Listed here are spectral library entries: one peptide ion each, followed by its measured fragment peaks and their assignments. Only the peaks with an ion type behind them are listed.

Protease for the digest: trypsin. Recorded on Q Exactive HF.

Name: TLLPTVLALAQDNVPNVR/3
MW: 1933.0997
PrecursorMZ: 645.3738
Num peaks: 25
157.134 14 int LA-28
175.119 28 y1
181.098 21 int PT-18
185.129 10 int LA
187.144 92 a2
199.108 17 int PT
215.139 94 b2
280.165 18 int PTV-18
298.177 21 int PTV
328.221 12 b3
411.263 14 int LPTV
462.241 13 y8-18^2
468.250 15 y4-17
482.298 18 int PTVLA
485.284 100 y4
584.351 11 y5
595.383 17 int PTVLAL
698.393 38 y6
813.427 41 y7
924.454 18 y8-17
941.469 35 y8
995.485 11 y9-17
1012.502 45 y9
1125.604 19 y10
1196.637 21 y11
How sure: 99%

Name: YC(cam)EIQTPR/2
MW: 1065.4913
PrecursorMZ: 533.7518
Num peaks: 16
133.043 8 imm C(cam)
136.076 100 imm Y
158.094 6 y1-17
175.119 27 y1
255.145 7 y2-17
262.087 10 int C(cam)E-28
272.173 22 y2
290.080 7 int C(cam)E
296.106 6 a2
324.102 14 b2
373.221 11 y3
453.141 7 b3
501.280 22 y4
614.366 28 y5
743.405 71 y6
903.431 28 y7
How sure: 99%

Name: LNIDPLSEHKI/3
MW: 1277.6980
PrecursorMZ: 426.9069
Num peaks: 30
132.102 7 y1
183.113 62 int LS-18
183.148 34 int PL-28
200.139 100 a2
201.122 13 int LS
211.107 33 b2-17
211.144 14 int PL
213.088 8 int DP
228.134 90 b2
229.118 16 int ID
260.197 21 y2
266.160 28 int HK
307.169 7 y5^2
336.131 10 int SEH-18
343.161 13 int NID
354.140 19 int SEH
397.256 35 y3
403.232 11 y7-18^2
412.236 81 y7^2
439.223 8 b4-17
456.246 13 b4
469.752 11 y8^2
482.235 23 int SEHK
553.295 11 b5
564.279 19 int PLSEH
595.323 11 y5-18
613.329 74 y5
726.416 22 y6
823.466 81 y7
938.493 37 y8
How sure: 99%